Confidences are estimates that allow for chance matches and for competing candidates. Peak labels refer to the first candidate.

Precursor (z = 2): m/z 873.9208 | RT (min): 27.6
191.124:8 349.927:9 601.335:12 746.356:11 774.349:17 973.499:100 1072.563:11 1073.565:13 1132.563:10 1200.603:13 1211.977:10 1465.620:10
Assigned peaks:
- 973.499: y9
- 1072.563: y10 +V
- 1200.603: y11 +Q
- 774.349: b7
- 1073.565: y10 13C
Interpretation: MATDQQVPTEVVTGDR, probability 60%
Measured neutral mass: 1745.827 Da

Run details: Source species: Ferrimicrobium acidiphilum DSM 19497. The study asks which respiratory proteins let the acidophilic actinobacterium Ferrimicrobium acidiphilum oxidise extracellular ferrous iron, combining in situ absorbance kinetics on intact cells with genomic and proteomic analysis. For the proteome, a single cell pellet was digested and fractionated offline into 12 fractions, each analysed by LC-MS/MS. Conditions of this sample: strain: DSM 19497; material: cells. Proteins were cut into peptides with trypsin. Instrument: Orbitrap Fusion (fragmentation by HCD).